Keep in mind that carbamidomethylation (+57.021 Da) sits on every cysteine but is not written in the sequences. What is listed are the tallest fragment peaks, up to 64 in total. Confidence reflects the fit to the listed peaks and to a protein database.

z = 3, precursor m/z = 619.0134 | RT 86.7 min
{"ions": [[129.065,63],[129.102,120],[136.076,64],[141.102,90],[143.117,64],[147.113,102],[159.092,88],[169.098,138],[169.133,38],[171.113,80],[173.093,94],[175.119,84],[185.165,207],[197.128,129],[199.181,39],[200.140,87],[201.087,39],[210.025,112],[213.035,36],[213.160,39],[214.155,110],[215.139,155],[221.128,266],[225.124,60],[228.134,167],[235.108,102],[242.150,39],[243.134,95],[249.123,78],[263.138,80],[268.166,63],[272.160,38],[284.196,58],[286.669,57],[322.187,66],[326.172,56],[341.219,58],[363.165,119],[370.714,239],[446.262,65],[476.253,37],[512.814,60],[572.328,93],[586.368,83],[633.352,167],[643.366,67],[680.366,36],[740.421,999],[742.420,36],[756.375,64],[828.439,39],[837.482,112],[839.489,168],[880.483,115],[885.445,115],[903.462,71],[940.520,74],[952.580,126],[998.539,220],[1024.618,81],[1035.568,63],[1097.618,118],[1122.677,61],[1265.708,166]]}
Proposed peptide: TFNLIPAVGLNVHSMLK at M+1 - 90%
Mods: none; Cleavages seen: 8 of 16; Precursor neutral mass: 1854.018 Da (M+1 peak)
Peak labels:
m/z 129.102: y1-H2O
m/z 147.113: y1
m/z 221.128: a2
m/z 249.123: b2
m/z 363.165: b3
m/z 476.253: b4
m/z 633.352: y12++
m/z 680.366: b13-NH3++
m/z 828.439: y7
m/z 998.539: y9
m/z 1097.618: y10
m/z 1265.708: y12

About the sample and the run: The sample was sourced from Homo sapiens. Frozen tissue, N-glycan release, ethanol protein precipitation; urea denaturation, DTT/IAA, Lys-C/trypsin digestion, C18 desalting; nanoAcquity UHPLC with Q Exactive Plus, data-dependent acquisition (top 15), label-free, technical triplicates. Conditions of this sample: material: lung tissue; clinical group: lung adenocarcinoma tumor; method: nanoLC-MS/MS, Q Exactive Plus, data-dependent, label-free. Proteins were subjected to digestion with trypsin. Fragmented using HCD.